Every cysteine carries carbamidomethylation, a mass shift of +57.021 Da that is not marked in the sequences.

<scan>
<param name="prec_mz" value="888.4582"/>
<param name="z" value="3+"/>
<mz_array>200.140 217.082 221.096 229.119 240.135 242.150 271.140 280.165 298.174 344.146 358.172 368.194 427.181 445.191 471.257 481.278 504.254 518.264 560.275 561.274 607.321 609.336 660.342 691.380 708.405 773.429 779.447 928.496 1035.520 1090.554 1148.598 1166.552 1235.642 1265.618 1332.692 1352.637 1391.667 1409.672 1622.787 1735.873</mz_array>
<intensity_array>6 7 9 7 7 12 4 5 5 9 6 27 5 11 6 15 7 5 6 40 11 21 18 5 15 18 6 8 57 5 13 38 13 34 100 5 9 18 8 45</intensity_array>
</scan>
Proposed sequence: LQVEHPTTEMVSGVNLPAAQLQVAM [90%]
Modifications: none
Molecular formula: C115H191N31O37S2
Explained intensity: 53%
Backbone bonds with an ion: 9 of 24
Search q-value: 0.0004
From protein: Biotin carboxylase (SMACR_09567, A0A8S8ZG96)
Protein positions: 376-400
Species: Sordaria macrospora
Observed mass: 2662.353 Da
Specificity: one end was not made by the enzyme
Annotated peaks:
221.096	y2
928.496	y9
242.150	b2
607.321	b5
1035.520	b9
518.264	b9++
1166.552	b10
1265.618	b11
1409.672	b13
1622.787	b15
1735.873	b16
1391.667	b13-H2O
229.119	int(VE)
240.135	int(PAA)
271.140	int(GVN)
358.172	int(SGVN)
368.194	int(PAAQ)
481.278	int(PAAQL)
609.336	int(PAAQLQ)

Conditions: The sample was taken from Sordaria macrospora. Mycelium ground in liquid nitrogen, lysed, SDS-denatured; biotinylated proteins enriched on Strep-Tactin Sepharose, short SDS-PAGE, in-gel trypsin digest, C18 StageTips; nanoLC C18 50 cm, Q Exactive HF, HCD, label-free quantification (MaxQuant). Enzyme: trypsin. These spectra were measured on Q Exactive HF. Where isotope peaks gave a fragment's charge, it was converted to its singly charged m/z.